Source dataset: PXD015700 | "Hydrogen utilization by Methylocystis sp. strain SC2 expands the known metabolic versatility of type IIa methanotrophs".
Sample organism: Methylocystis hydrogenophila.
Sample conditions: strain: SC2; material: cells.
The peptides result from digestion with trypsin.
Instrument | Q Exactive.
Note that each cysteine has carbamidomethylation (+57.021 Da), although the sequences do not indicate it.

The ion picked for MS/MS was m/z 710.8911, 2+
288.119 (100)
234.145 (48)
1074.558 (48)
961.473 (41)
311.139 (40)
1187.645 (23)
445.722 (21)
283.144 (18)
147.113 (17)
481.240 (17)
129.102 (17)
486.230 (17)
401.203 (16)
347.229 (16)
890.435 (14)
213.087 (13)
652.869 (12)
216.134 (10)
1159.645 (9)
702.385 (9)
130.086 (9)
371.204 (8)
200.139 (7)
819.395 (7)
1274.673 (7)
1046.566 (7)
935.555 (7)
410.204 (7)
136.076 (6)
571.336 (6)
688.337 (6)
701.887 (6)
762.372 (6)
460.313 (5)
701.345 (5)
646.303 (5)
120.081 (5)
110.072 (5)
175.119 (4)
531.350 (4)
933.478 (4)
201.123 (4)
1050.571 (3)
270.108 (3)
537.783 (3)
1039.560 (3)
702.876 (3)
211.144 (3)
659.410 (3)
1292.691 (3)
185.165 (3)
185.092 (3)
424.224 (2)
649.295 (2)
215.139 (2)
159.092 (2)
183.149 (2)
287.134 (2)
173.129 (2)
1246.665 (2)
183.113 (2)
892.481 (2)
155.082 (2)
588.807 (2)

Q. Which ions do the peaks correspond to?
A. y1 +K (147.113), y2 +S (234.145), y3 +I (347.229), y4 +L (460.313), y5 +A (531.350), y7 +GA (659.410), y9 +YI (935.555), b3 +RVD (371.204), b4 +D (486.230), b5 +Y (649.295), b6 +I (762.372), b7 +G (819.395), b7++ (410.204), b8 +A (890.435), b8++ (445.722), b9 +A (961.473), b9++ (481.240), b10 +L (1074.558), b10++ (537.783), b11 +I (1187.645), b12 +S (1274.673), y1-H2O (129.102), y1-NH3 (130.086), y2-H2O (216.134), y12-H2O (1246.665), a9 (933.478), a10 (1046.566), a11 (1159.645), prec-H2O++ (701.887), prec-NH3++ (702.385), int. IS-CO (173.129), int. IS-H2O (183.113), int. IS (201.123), imm. Y (136.076)

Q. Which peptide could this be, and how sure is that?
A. RVDDYIGAALISK
Est. probability: 99%
Runners-up: n/a

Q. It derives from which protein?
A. O-methyltransferase (EHO51_10945, A0A3G8M7Q1, Methylocystis rosea), residues 9 to 21.

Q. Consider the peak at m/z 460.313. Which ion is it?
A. The peak at m/z 460.313 comes from y4, that is, the last 4 residues (LISK), charge 1+.

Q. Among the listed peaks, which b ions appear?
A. b3, b4, b5, b6, b7, b8, b9, b10, b11 and b12.